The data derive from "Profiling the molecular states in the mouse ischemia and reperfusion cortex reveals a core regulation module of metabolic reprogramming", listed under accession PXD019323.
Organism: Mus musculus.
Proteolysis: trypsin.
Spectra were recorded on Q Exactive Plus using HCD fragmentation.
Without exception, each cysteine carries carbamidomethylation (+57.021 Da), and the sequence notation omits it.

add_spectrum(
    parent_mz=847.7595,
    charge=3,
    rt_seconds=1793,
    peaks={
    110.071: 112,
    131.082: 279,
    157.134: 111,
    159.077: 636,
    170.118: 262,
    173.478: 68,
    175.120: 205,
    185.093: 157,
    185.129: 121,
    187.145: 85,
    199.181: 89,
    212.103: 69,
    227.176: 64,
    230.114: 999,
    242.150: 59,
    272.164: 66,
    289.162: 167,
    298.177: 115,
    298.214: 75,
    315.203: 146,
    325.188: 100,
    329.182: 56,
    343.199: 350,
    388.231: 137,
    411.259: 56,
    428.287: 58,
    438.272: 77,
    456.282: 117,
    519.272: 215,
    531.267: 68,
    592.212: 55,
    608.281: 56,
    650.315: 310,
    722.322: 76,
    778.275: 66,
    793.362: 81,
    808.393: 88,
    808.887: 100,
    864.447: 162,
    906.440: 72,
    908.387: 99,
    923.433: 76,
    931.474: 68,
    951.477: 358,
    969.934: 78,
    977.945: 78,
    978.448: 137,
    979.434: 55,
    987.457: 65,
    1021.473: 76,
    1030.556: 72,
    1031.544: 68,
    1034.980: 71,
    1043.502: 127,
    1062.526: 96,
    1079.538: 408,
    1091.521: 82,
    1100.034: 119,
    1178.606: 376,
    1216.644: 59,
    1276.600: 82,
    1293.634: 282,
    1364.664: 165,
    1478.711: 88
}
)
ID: SAALLLQNDHNADVQSK(+86.04)MMVNR
Probability correct: 90%
Intensity explained: 77% | Bond coverage: 17 of 21 | Measured neutral mass: 2540.257 Da | Residues whose order the peaks leave open: S1-A2, L6-D9
Matched peaks: b3 = 230.11; b2 = 159.08; y8 = 1079.54; y9 = 1178.61; y7 = 951.48; b4 = 343.20; y5 = 650.32; y10 = 1293.63; a2 = 131.08; y4 = 519.27; y1 = 175.12; y2 = 289.16; y11 = 1364.66; y6 = 864.45; a4 = 315.20; y16-NH3^2 = 978.45; y3 = 388.23; y17^2 = 1043.50; internal AL = 185.13; y18^2 = 1100.03; b5 = 456.28; immonium H = 110.07; internal AL-CO = 157.13; b4-H2O = 325.19; internal LL-CO = 199.18; y12 = 1478.71; y13^2 = 808.39; y18-NH3^2 = 1091.52; y10-NH3 = 1276.60; y16-H2O^2 = 977.95; b5-H2O = 438.27; internal ALL = 298.21; y17-NH3^2 = 1034.98; b3-H2O = 212.10; y8-H2O^2 = 531.27; internal LL = 227.18; internal LQ = 242.15; a5 = 428.29